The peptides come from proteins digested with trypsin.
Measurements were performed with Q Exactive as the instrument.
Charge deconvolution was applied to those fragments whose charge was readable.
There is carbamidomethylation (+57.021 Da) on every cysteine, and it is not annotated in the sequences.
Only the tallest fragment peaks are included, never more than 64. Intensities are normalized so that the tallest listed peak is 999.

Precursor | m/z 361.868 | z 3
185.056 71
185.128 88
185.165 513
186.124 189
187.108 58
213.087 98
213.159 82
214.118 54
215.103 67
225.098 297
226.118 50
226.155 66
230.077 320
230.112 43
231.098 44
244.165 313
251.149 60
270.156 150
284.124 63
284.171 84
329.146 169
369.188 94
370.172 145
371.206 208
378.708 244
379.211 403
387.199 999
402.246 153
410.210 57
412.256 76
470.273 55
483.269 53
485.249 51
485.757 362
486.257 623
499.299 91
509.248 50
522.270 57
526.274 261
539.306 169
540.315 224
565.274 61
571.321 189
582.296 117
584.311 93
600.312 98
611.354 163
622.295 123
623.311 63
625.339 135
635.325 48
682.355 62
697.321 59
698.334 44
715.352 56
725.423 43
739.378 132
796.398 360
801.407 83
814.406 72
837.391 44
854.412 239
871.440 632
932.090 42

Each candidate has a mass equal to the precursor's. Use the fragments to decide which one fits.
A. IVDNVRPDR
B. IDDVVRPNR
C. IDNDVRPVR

Select A (IVDNVRPDR).

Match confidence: very high, 99%
Annotation: 387.20 y3, 871.44 y7, 185.17 a2, 485.76 y8^2+, 526.27 y4-NH3, 378.71 y6^2+, 854.41 y7-NH3, 329.15 int. VDN, 370.17 y3-NH3, 625.34 y5-NH3, 739.38 y6-NH3, 369.19 y3-H2O, 213.16 b2, 485.25 int. DNVR